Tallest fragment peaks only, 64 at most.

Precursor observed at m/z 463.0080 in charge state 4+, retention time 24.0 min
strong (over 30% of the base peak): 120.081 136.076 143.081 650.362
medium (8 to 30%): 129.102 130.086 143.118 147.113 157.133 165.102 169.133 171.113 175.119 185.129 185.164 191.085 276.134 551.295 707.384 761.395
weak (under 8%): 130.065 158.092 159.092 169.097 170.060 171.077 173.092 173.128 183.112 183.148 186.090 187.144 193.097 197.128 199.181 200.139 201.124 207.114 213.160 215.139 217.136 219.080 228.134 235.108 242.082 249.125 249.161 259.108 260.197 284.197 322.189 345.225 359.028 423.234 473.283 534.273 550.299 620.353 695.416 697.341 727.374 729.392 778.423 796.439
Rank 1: IAVIGYGSQGHAHALNLK 0.90
Mods: none
Theoretical neutral mass: 1848.0006 Da
Precursor mass error: +1.2 ppm
Matched intensity: 21%
Backbone bonds with an ion: 5 of 17
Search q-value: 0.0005
Assignments: 129.102 = y1-H2O; 130.086 = y1-NH3; 136.076 = immonium Y; 147.113 = y1; 157.133 = a2; 185.129 = b2; 260.197 = y2; 284.197 = b3; 695.416 = y6; 729.392 = b15-H2O++

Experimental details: Proteolytic enzyme: trypsin. How were the spectra acquired? On Q Exactive HF, using HCD.